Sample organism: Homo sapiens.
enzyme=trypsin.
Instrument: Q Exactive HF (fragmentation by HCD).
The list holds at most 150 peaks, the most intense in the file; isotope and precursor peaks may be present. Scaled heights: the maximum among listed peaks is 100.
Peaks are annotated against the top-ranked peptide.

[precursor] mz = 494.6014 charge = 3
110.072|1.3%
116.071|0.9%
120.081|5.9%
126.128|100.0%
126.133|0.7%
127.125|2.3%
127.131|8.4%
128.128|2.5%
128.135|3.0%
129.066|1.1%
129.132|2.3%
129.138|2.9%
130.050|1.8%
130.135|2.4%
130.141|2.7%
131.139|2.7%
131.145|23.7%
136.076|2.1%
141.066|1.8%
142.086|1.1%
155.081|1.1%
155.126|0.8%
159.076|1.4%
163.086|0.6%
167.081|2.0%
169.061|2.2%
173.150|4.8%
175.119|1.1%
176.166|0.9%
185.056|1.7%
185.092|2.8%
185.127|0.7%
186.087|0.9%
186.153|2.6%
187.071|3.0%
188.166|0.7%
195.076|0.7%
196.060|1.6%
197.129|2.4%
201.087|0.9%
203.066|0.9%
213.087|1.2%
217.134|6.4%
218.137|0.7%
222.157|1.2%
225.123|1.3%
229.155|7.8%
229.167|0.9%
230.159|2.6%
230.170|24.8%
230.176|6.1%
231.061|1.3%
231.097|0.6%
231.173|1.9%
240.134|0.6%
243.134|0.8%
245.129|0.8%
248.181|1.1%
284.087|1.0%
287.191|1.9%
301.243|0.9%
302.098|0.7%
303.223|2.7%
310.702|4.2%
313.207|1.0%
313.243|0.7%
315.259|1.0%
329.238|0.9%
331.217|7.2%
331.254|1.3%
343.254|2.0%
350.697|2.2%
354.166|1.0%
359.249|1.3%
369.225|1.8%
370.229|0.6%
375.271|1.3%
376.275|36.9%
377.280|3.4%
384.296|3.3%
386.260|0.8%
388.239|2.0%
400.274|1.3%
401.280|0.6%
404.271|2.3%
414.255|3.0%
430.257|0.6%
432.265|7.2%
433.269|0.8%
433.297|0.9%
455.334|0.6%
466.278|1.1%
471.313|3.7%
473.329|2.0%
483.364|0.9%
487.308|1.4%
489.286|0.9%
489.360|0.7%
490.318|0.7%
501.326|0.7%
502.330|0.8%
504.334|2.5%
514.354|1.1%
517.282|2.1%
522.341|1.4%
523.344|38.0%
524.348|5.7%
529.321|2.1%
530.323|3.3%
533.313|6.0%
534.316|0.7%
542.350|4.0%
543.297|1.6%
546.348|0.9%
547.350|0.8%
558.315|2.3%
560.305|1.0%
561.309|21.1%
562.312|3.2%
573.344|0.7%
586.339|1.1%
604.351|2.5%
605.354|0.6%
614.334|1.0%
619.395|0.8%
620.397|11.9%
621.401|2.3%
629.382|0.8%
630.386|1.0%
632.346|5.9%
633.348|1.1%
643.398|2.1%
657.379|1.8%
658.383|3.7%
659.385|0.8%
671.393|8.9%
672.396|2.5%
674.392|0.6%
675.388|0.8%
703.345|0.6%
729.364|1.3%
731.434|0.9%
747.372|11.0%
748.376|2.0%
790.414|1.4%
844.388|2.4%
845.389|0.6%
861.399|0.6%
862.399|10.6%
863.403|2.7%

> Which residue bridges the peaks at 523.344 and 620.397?
Delta = 97.053; match: proline (P) (residue mass 97.053).

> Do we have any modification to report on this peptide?
The answer is yes: a TMT 6/10/11-plex tag on the N-terminus and a TMT 6/10/11-plex tag on K9.

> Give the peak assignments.
y(1) +K[+229.1629] = 376.275, y(2) +F = 523.344, y(3) +P = 620.397, y(3)++ = 310.702, b(1) +[+229.1629]-T = 331.217, b(2) +T = 432.265, b(3) +E = 561.309, b(4) +A = 632.346, b(5) +D = 747.372, b(6) +D = 862.399, y(1)-NH3 = 359.249, b(2)-H2O = 414.255, b(3)-H2O = 543.297, b(4)-H2O = 614.334, b(5)-H2O = 729.364, b(6)-H2O = 844.388, a(1) = 303.223, a(2) = 404.271, a(3) = 533.313, a(4) = 604.351, internal-AD-CO = 159.076, internal-DP-CO = 185.092, internal-AD = 187.071, internal-EA = 201.087, internal-DD-CO = 203.066, internal-DP = 213.087, internal-PF-CO = 217.134, internal-DD = 231.061, internal-TE = 231.097, internal-PF = 245.129, internal-ADD = 302.098, imm F = 120.081, tag ion = 230.170, tag reporter = 126.128, tag reporter = 126.133, tag reporter = 127.125, tag reporter = 127.131, tag reporter = 128.128, tag reporter = 128.135, tag reporter = 129.132, tag reporter = 129.138, tag reporter = 130.135, tag reporter = 130.141, tag reporter = 131.139, tag reporter = 131.145, internal-PF-CO isotope = 218.137, y(1) isotope = 377.280, b(2) isotope = 433.269, y(2) isotope = 524.348, a(3) isotope = 534.316, b(3) isotope = 562.312, a(4) isotope = 605.354, y(3) isotope = 621.401, b(4) isotope = 633.348, b(5) isotope = 748.376, b(6)-H2O isotope = 845.389, b(6) isotope = 863.403

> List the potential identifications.
  [+229.1629]-TTEADDPFK[+229.1629] (confidence 99%)

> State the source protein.
SPARC-related modular calcium-binding protein 1 (SMOC1, Q9H4F8), residues 300 to 308.

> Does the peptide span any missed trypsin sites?
Missed cleavages: none.

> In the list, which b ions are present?
b1, b2, b3, b4, b5 and b6.